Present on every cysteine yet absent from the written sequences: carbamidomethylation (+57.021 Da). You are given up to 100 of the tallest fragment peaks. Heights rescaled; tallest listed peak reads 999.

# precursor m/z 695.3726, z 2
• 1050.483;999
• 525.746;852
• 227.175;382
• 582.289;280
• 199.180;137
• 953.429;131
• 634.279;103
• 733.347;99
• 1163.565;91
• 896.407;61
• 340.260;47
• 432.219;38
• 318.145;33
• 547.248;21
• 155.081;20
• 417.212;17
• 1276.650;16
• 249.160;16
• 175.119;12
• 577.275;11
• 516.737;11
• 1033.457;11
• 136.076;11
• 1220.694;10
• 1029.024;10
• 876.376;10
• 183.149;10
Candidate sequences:
#1 ILLPGYVSDQER	confident
Modified residues: none; Elemental formula: C62H100N16O20; Monoisotopic mass: 1388.7300 Da; Intensity explained: 98%; Observed mass: 1388.731 Da; Order not shown by the fragments: Q10-E11
Ions assigned: y_1 (175.119), y_3 (432.219), y_4 (547.248), y_5 (634.279), y_6 (733.347), y_7 (896.407), y_8 (953.429), y_9 (1050.483), y_9^2 (525.746), y_10 (1163.565), y_10^2 (582.289), y_11 (1276.650), b_2 (227.175), b_3 (340.260), y_9-NH3 (1033.457), y_9-H2O^2 (516.737), a_2 (199.180), int(PG) (155.081), int(PGY) (318.145), int(PGYV) (417.212), imm. Y (136.076)

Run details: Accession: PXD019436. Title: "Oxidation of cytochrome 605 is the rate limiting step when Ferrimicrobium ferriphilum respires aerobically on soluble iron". The sample analysed here came from Ferrimicrobium acidiphilum DSM 19497. Protein digestion was performed with trypsin. The peptide ions were fragmented by HCD; the mass spectrometer was Orbitrap Fusion.